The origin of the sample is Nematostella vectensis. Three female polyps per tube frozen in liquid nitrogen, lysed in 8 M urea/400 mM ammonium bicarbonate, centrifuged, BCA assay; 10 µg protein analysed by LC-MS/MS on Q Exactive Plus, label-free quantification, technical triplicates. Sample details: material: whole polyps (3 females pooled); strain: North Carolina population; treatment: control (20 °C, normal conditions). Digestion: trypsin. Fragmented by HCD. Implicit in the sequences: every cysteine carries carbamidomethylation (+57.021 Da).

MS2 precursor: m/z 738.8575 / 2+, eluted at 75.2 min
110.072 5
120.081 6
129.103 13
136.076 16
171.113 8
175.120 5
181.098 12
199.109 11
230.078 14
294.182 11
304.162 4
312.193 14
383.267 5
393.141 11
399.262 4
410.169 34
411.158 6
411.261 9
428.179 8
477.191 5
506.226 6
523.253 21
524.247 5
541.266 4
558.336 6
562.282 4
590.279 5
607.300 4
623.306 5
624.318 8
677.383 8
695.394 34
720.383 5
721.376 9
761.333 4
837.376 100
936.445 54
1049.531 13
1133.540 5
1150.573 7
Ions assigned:
y1 175.120
y2 304.162
y7 837.376
y8 936.445
y9 1049.531
y10 1150.573
y11++ 624.318
b2 230.078
b4 428.179
b5 541.266
b4-H2O 410.169
b5-H2O 523.253
b6-NH3 623.306
internal PT-CO 171.113
internal PT-H2O 181.098
internal PT 199.109
internal PTI-H2O 294.182
internal PTI 312.193
internal PTIV 411.261
immonium Y 136.076
Best hit: DNPTIVPSGYEER, probability 99%
PTMs: none
Calculated mass: 1475.6892 Da
Precursor error: +7.6 ppm
Explained intensity: 71%
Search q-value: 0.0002
From protein: Cytochrome c oxidase subunit 5B, mitochondrial (NEMVEDRAFT_v1g116927, A7SG22)
Protein's organism: Nematostella vectensis
Precursor neutral mass: 1475.700 Da
Order not shown by the fragments: D1-N2, P7-E11